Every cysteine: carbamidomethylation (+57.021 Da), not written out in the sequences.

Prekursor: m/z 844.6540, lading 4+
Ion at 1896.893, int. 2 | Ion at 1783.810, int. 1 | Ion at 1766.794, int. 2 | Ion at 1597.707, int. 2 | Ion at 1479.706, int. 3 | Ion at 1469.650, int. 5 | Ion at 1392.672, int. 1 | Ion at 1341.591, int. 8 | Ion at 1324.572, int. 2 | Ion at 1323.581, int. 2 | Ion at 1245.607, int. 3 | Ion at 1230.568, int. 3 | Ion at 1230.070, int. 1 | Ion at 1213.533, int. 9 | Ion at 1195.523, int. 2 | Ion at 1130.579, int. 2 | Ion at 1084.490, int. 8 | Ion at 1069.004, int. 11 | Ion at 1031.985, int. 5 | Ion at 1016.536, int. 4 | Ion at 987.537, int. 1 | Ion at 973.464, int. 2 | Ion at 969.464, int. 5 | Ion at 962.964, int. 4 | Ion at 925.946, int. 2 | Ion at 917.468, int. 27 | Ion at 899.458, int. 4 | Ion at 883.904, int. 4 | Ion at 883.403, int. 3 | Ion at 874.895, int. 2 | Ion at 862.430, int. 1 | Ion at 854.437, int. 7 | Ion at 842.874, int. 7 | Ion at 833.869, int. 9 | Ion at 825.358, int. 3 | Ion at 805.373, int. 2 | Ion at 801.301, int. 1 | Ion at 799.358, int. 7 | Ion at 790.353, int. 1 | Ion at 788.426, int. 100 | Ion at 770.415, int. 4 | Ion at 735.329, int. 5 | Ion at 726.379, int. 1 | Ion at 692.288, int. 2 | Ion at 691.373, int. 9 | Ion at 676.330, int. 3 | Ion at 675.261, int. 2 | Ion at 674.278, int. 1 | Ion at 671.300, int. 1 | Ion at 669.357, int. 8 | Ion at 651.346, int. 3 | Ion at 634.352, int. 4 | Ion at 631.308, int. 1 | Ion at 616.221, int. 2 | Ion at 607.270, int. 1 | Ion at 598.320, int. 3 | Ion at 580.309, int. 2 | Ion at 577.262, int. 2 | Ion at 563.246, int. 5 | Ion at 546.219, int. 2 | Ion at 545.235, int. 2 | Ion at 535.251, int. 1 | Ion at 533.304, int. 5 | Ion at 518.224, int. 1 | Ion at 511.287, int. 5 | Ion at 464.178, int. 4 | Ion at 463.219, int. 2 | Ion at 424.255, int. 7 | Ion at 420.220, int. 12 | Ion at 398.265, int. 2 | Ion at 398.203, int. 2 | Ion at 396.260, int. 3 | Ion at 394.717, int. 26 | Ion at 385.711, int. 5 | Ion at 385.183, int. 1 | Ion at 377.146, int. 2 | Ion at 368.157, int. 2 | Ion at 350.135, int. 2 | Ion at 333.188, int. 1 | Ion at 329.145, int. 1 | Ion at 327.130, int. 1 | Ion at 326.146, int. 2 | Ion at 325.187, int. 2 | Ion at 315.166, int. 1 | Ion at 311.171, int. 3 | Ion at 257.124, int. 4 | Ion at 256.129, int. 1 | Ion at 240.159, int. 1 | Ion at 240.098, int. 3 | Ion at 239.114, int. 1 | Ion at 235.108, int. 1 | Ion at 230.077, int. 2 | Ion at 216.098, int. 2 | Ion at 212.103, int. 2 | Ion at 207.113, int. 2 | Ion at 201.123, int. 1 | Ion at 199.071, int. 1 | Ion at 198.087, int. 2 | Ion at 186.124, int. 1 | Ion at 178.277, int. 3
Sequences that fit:
1. LPNVSSAGQDDEQQQSVISFDNVEPGTISTGR 95%
Formula: C140H223N41O56
Calculated monoisotopic mass: 3374.5862 Da
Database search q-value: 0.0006
Protein: DNA replication licensing factor MCM3 (MCM3, P24279)
What each peak is: 333.188 = y3+, 420.220 = y4+, 533.304 = y5+, 634.352 = y6+, 691.373 = y7+, 788.426 = y8+, 394.717 = y8++, 917.468 = y9+, 1016.536 = y10+, 1130.579 = y11+, 1245.607 = y12+, 1392.672 = y13+, 1479.706 = y14+, 325.187 = b3+, 424.255 = b4+, 511.287 = b5+, 598.320 = b6+, 669.357 = b7+, 726.379 = b8+, 854.437 = b9+, 969.464 = b10+, 1084.490 = b11+, 1213.533 = b12+, 1341.591 = b13+, 1469.650 = b14+, 1597.707 = b15+, 1783.810 = b17+, 1896.893 = b18+, 770.415 = y8-H2O+, 385.711 = y8-H2O++, 899.458 = y9-H2O+, 580.309 = b6-H2O+, 651.346 = b7-H2O+, 1195.523 = b12-H2O+, 1323.581 = b13-H2O+, 1324.572 = b13-NH3+, 1766.794 = b17-NH3+, 396.260 = a4+, 198.087 = internal QS-H2O, 201.123 = internal IS, 207.113 = internal SF-CO, 212.103 = internal PN, 216.098 = internal QS, 230.077 = internal DN, 235.108 = internal SF, 256.129 = internal PGT, 257.124 = internal QQ, 311.171 = internal PNV, 315.166 = internal QSV, 329.145 = internal DNV, 350.135 = internal SFD, 377.146 = internal FDN, 385.183 = internal QQQ, 398.203 = internal PNVS, 463.219 = internal ISFD, 464.178 = internal SFDN

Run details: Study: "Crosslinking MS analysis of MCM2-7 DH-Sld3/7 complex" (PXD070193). The material is from Saccharomyces cerevisiae. The sample: run type: fraction series; material: purified MCM2-7 double hexamer-Sld3/Sld7 protein complex; treatment: BS3 crosslinking; dose: 5 mM BS3; extract: tryptic peptides, size exclusion enriched crosslinked peptides; fraction: SEC fraction 7. Cleavage enzyme: trypsin. MS instrument: Orbitrap Fusion Lumos.